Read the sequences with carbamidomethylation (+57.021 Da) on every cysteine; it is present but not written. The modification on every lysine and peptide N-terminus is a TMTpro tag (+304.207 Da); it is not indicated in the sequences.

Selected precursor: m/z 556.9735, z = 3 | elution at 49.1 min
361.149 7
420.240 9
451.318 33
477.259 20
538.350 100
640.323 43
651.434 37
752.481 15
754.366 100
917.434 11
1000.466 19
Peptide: DGYNYTLSK (0.99)
Calculated monoisotopic mass: 1667.9016 Da
Error: -1.7 ppm
Explained intensity: 98%
Bond coverage: 8 of 8
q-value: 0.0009
Source protein: Protein S100-A11 (S100A11, P31949)
Residues: 28-36
Protein's organism: Homo sapiens
Peak assignments: 451.318: y1 | 538.350: y2 | 651.434: y3 | 752.481: y4 | 420.240: b1 | 477.259: b2 | 640.323: b3 | 754.366: b4 | 917.434: b5 | 1000.466: b6-18

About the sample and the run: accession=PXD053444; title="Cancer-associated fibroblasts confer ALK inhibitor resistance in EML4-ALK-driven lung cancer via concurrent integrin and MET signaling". This one is from Homo sapiens. The proteins underwent trypsin digestion. Acquisition instrument: Q Exactive.